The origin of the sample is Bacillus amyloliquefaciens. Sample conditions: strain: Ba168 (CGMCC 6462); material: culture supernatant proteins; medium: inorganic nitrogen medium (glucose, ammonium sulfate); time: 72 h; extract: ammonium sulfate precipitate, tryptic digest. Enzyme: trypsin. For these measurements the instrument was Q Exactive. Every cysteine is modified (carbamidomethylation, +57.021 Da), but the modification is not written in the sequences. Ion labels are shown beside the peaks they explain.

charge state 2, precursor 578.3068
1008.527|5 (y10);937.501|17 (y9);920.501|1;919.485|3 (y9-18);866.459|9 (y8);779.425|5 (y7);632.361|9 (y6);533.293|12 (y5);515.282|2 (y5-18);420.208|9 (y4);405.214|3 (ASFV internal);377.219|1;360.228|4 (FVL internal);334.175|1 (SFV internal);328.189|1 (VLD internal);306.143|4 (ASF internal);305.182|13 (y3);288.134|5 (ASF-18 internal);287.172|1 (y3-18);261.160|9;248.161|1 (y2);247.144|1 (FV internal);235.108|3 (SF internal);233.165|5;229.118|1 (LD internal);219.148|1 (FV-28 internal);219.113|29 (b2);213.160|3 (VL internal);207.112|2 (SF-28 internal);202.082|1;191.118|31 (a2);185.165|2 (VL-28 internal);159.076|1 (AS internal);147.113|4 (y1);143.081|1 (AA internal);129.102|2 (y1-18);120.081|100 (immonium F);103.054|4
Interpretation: FAASFVLDGTK
Confidence in the match: 99%
Also possible: none
Formula: C54H82N12O16 | Precursor mass error: +1.6 ppm | Matched intensity: 93% | Backbone bonds with an ion: 10 of 10 | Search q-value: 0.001